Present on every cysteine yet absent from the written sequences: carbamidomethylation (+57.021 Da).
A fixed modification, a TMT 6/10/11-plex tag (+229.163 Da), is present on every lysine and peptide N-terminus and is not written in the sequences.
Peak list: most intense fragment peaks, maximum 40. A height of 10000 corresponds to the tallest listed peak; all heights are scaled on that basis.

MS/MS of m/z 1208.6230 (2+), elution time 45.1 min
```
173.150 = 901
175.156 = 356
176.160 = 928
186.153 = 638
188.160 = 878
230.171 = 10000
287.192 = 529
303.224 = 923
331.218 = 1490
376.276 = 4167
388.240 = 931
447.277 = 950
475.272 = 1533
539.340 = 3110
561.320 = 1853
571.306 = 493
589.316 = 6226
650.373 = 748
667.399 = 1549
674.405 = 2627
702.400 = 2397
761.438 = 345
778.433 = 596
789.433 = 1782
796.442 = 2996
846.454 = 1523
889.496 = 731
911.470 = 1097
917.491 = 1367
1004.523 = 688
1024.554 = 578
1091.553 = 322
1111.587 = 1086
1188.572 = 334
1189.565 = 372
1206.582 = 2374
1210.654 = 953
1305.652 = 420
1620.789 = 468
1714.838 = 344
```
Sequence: TGSNISGASSDVSLDEQYK (99%)
Theoretical neutral mass: 2415.2171 Da
Explained intensity: 93%
Backbone bonds with an ion: 18 of 18
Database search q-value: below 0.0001
Source protein: Oxysterol-binding protein 1 (Osbp, Q3B7Z2)
Position in protein: 375-393
Measured neutral mass: 2415.231 Da
Peak identities: tag ion at 230.171; a1 at 303.224; b1 at 331.218; y1 at 376.276; b2 at 388.240; a3 at 447.277; b3 at 475.272; y2 at 539.340; a4 at 561.320; b4-H2O at 571.306; b4 at 589.316; y3-NH3 at 650.373; y3 at 667.399; a5 at 674.405; b5 at 702.400; a6 at 761.438; y4-H2O at 778.433; b6 at 789.433; y4 at 796.442; b7 at 846.454; a8 at 889.496; y5 at 911.470; b8 at 917.491; b9 at 1004.523; y6 at 1024.554; b10 at 1091.553; y7 at 1111.587; b11-H2O at 1188.572; b11-NH3 at 1189.565; b11 at 1206.582; y8 at 1210.654; b12 at 1305.652; b15 at 1620.789; y14 at 1714.838

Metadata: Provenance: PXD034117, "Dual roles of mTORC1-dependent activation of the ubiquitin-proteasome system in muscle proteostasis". Source organism: Mus musculus. Sample conditions: material: skeletal muscle. Enzyme used for proteolysis: trypsin. Instrument for these spectra: Q Exactive HF.